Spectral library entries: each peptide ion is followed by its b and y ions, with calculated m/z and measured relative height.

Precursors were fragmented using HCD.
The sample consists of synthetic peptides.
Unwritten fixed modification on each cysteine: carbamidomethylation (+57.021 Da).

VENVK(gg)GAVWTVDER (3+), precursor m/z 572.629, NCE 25
175.119 5 y1+
229.118 35 b2+
259.632 1 y4++
304.162 33 y2+
310.156 5 y5++
342.687 1 b5++
343.161 18 b3+
371.198 11 b6++
403.196 29 y6++
406.717 6 b7++
419.188 26 y3+
452.730 2 y7++
456.251 11 b8++
518.257 42 y4+
549.291 6 b9++
599.814 4 b10++
619.305 100 y5+
637.828 25 y10++
684.367 10 b5+
687.362 9 y11++
741.389 4 b6+
744.384 30 y12++
805.384 93 y6+
808.905 10 y13++
812.426 32 b7+
904.452 14 y7+
911.495 41 b8+
975.489 3 y8+
1032.511 19 y9+
1097.574 4 b9+
1274.649 3 y10+

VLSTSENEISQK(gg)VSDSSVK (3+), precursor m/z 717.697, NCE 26
147.113 3 y1+
213.160 27 b2+
246.181 1 y2+
300.192 3 b3+
333.213 2 y3+
420.245 5 y4+
482.259 2 y8++
535.272 3 y5+
546.288 1 y9++
589.804 7 y10++
617.314 1 b6+
622.304 16 y6+
646.346 2 y11++
721.373 10 y7+
767.889 5 y13++
832.410 5 y14++
860.400 2 b8+
875.926 15 y15++
926.450 15 y16++
963.511 6 y8+
969.966 100 y17++
1026.508 11 y18++
1091.569 3 y9+
1178.601 16 y10+
1291.685 4 y11+
1420.728 2 y12+

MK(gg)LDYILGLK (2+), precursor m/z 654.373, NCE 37
147.113 40 y1+
260.197 15 y2+
317.218 64 y3+
374.186 17 b2+
430.302 57 y4+
487.270 12 b3+
543.386 20 y5+
588.853 8 y9++
706.450 27 y6+
765.360 7 b5+
821.477 58 y7+
878.444 9 b6+
934.561 100 y8+
1048.550 4 b8+
1176.699 10 y9+

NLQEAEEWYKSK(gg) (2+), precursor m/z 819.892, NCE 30
228.134 53 b2+
261.156 34 y1+
348.188 75 y2+
356.193 58 b3+
476.283 90 y3+
485.235 47 b4+
556.273 15 b5+
639.346 75 y4+
685.315 18 b6+
706.328 24 y10++
762.870 27 y11++
814.358 14 b7+
825.425 74 y5+
954.468 59 y6+
1000.437 13 b8+
1083.510 68 y7+
1154.548 100 y8+
1283.590 81 y9+
1378.627 13 b11+
1411.649 35 y10+

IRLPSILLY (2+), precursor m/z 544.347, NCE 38
182.081 37 y1+
270.192 5 b2+
295.165 22 y2+
340.726 4 b6++
383.277 6 b3+
397.268 5 b7++
567.361 18 b5+
680.445 84 b6+
793.529 100 b7+
906.614 19 b8+

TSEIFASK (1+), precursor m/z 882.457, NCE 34
147.113 13 y1+
189.087 11 b2+
234.145 43 y2+
305.182 54 y3+
318.130 100 b3+
431.214 37 b4+
452.250 83 y4+
565.334 20 y5+
578.282 10 b5+
649.319 9 b6+
694.377 7 y6+
781.409 5 y7+

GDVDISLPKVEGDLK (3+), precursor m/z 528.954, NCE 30
147.113 14 y1+
173.056 21 b2+
260.197 48 y2+
272.124 8 b3+
387.151 9 b4+
432.245 4 y4+
443.256 48 y8++
499.798 10 y9++
500.235 3 b5+
543.314 34 y10++
561.288 6 y5+
599.856 46 y11++
657.369 100 y12++
660.356 12 y6+
706.903 36 y13++
788.451 5 y7+
885.504 70 y8+
998.588 4 y9+
1085.620 12 y10+
1153.610 4 b11+

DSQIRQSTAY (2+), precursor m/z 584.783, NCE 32
182.081 100 y1+
203.066 9 b2+
253.118 34 y2+
331.125 11 b3+
364.688 4 b6++
408.204 2 b7++
444.209 4 b4+
458.728 2 b8++
600.310 16 b5+
725.358 27 y6+
728.369 12 b6+
815.401 12 b7+
838.442 19 y7+
916.448 32 b8+
966.500 6 y8+
987.485 37 b9+

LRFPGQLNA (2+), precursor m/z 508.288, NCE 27
204.098 40 y2+
270.192 12 b2+
317.182 7 y3+
350.200 31 b6++
406.742 24 b7++
417.261 16 b3+
463.764 17 b8++
514.314 2 b4+
571.335 11 b5+
599.315 8 y6+
699.394 100 b6+
746.383 6 y7+
812.478 70 b7+
902.484 1 y8+
926.521 3 b8+

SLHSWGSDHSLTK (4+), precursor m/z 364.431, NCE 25
147.113 38 y1+
201.123 11 b2+
234.126 7 y6+++
248.160 19 y2+
293.171 19 y5++
306.150 16 b5++
338.182 17 b3+
350.685 11 y6++
361.245 6 y3+
394.201 29 y7++
418.867 67 y11+++
422.712 100 y8++
425.214 7 b4+
448.277 29 y4+
456.562 43 y12+++
504.220 8 b9++
515.751 12 y9++
547.736 6 b10++
559.267 22 y10++
585.336 9 y5+
700.362 4 y6+
844.416 19 y8+
870.374 2 b8+

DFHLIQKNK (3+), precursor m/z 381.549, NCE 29
131.081 10 y2++
147.113 76 y1+
261.156 57 y2+
372.242 10 y6++
389.251 32 y3+
400.162 100 b3+
440.772 75 y7++
513.246 55 b4+
517.309 15 y4+
626.330 10 b5+
630.393 28 y5+

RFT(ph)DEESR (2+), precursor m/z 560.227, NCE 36
175.119 14 y1+
262.151 52 y2+
304.177 12 b2+
391.194 8 y3+
520.236 100 y4+
600.218 5 b4+
635.263 15 y5+
729.260 2 b5+
858.303 3 b6+

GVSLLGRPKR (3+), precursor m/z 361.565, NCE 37
157.097 29 b2+
175.119 100 y1+
244.129 4 b3+
278.688 2 y4++
303.214 2 y2+
307.198 16 y5++
363.740 39 y6++
400.267 43 y3+
420.282 18 y7++
454.787 5 b9++
463.798 98 y8++
613.389 6 y5+
726.473 6 y6+